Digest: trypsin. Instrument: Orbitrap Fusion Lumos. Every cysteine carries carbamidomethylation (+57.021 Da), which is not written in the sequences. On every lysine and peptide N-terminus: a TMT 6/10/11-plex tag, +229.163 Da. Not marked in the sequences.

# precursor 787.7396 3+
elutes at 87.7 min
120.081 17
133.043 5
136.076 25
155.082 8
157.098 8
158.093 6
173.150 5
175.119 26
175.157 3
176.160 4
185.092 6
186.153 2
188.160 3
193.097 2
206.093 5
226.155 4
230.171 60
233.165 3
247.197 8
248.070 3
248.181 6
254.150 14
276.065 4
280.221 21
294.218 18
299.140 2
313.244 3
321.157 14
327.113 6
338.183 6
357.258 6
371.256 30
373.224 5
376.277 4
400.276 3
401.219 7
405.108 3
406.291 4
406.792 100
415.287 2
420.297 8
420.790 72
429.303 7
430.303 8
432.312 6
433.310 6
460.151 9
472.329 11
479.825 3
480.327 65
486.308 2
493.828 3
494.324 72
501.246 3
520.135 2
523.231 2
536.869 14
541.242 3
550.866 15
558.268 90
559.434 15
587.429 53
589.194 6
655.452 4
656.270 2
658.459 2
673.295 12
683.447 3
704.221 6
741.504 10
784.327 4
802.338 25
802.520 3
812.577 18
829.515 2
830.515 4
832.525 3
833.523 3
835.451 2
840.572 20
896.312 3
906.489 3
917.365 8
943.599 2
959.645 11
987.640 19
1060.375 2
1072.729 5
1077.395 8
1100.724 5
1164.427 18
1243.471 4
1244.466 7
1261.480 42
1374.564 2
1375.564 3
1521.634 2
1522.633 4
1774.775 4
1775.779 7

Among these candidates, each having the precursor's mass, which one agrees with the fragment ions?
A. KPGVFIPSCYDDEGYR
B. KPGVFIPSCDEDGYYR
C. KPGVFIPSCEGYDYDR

Best fit: B

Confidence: confident
Annotation: 175.119: y1 +R | 338.183: y2 +Y | 501.246: y3 +Y | 558.268: y4 +G | 673.295: y5 +D | 802.338: y6 +E | 917.365: y7 +D | 1077.395: y8 +C | 1164.427: y9 +S | 1261.480: y10 +P | 1374.564: y11 +I | 1521.634: y12 +F | 1774.775: y15 +PGV | 587.429: b1 +K | 294.218: b1++ | 741.504: b3 +PG | 371.256: b3++ | 840.572: b4 +V | 420.790: b4++ | 987.640: b5 +F | 494.324: b5++ | 1100.724: b6 +I | 550.866: b6++ | 158.093: y1-NH3 | 321.157: y2-NH3 | 541.242: y4-NH3 | 656.270: y5-NH3 | 784.327: y6-H2O | 1060.375: y8-NH3 | 1243.471: y10-H2O | 1244.466: y10-NH3 | 559.434: a1 | 812.577: a4 | 959.645: a5 | 1072.729: a6 | 155.082: internal-PG | 157.098: internal-GV | 185.092: internal-PS | 248.070: internal-SC | 254.150: internal-PGV | 276.065: internal-CD | 401.219: internal-PGVF | 405.108: internal-CDE | 460.151: internal-PSCD | 520.135: internal-CDED | 589.194: internal-PSCDE | 704.221: internal-PSCDED | 120.081: F immonium | 133.043: C(cam) immonium | 136.076: Y immonium | 230.171: cleaved tag | 1375.564: y11 13C | 1775.779: y15 13C